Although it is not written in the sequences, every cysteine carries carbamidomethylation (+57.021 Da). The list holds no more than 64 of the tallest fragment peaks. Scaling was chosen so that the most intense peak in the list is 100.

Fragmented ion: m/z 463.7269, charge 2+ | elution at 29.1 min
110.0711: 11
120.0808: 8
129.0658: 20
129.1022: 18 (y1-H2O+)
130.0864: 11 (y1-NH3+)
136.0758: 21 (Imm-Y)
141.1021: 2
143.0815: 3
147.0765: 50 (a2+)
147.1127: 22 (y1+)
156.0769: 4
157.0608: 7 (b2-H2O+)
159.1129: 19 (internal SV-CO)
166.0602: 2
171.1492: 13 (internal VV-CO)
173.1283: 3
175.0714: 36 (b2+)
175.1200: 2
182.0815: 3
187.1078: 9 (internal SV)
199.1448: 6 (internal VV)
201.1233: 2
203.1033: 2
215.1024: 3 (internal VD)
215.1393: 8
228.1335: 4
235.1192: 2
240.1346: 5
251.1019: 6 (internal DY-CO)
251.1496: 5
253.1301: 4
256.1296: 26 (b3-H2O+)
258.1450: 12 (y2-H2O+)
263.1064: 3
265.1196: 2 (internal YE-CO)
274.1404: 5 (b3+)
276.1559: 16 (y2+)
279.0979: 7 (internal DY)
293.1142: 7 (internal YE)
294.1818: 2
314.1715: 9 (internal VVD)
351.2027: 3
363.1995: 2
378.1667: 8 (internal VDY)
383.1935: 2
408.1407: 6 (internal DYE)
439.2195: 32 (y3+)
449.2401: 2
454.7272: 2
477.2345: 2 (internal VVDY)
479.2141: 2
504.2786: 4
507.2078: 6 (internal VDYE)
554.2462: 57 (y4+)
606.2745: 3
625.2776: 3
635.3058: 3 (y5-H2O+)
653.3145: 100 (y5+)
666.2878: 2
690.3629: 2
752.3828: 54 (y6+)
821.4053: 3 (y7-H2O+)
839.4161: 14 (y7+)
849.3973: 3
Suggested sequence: SSVVDYEK
Chance of being right: 99%
Modified residues: none
Elemental formula: C40H63N9O16
Calculated mass: 925.4393 Da
Mass error: -0.0 ppm
Intensity explained: 82%
Cleavages seen: 7 of 7
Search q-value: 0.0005
From protein: Annexin (anxa2b, A8E5G1)
Residues: 182-189
Precursor neutral mass: 925.439 Da
Cleavage: one end was not made by the enzyme

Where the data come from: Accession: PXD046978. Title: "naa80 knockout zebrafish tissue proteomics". Organism: Danio rerio. Zebrafish carrying CRISPR knockout alleles of naa80, the actin N-terminal acetyltransferase, were used to test whether Naa80 acetylates actins in vivo. Skeletal muscle, heart and gut from wild-type, heterozygous and homozygous (two allele) adult fish were analysed by shotgun proteomics to read actin N-terminal acetylation status. Recorded for this sample: material: gut; genotype: wild type. Proteolytic enzyme: trypsin. Fragment spectra were generated by HCD and measured on Orbitrap Exploris 480.